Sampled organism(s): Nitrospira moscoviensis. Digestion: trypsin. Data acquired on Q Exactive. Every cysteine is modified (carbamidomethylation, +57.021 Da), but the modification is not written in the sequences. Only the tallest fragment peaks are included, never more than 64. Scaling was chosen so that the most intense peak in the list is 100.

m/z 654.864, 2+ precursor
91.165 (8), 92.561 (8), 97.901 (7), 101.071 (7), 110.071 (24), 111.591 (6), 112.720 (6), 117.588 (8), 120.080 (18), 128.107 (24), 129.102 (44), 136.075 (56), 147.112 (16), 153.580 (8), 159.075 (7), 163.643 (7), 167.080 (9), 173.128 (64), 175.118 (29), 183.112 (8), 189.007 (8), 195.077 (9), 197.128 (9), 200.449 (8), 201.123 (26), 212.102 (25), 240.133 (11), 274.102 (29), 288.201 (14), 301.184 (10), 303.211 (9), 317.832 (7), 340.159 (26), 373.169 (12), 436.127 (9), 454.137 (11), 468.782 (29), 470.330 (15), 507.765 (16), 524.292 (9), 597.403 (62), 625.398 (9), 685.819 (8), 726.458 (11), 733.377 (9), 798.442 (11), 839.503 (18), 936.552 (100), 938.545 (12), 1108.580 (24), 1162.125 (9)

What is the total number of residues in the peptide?
Residue count: 12.

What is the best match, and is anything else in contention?
VTGDPNQPVLLR (firm, 99%)

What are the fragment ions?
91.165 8 n/a
92.561 8 n/a
97.901 7 n/a
101.071 7 imm(Q)
110.071 24 n/a
111.591 6 n/a
112.720 6 n/a
117.588 8 n/a
120.080 18 n/a
128.107 24 n/a
129.102 44 n/a
136.075 56 n/a
147.112 16 n/a
153.580 8 n/a
159.075 7 int TG
163.643 7 n/a
167.080 9 n/a
173.128 64 a2
175.118 29 y1
183.112 8 b2-H2O
189.007 8 n/a
195.077 9 n/a
197.128 9 int PV
200.449 8 n/a
201.123 26 b2
212.102 25 int PN
240.133 11 b3-H2O
274.102 29 int TGD
288.201 14 y2
301.184 10 n/a
303.211 9 n/a
317.832 7 n/a
340.159 26 int PNQ
373.169 12 b4
436.127 9 n/a
454.137 11 n/a
468.782 29 y8^2
470.330 15 n/a
507.765 16 n/a
524.292 9 n/a
597.403 62 y5
625.398 9 n/a
685.819 8 n/a
726.458 11 n/a
733.377 9 n/a
798.442 11 n/a
839.503 18 y7
936.552 100 y8
938.545 12 n/a
1108.580 24 n/a
1162.125 9 n/a

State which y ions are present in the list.
y1, y2, y5, y7 and y8.

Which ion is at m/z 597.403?
The peak at m/z 597.403 comes from y5, that is, the last 5 residues (PVLLR), charge 1+.

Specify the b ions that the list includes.
b2 and b4.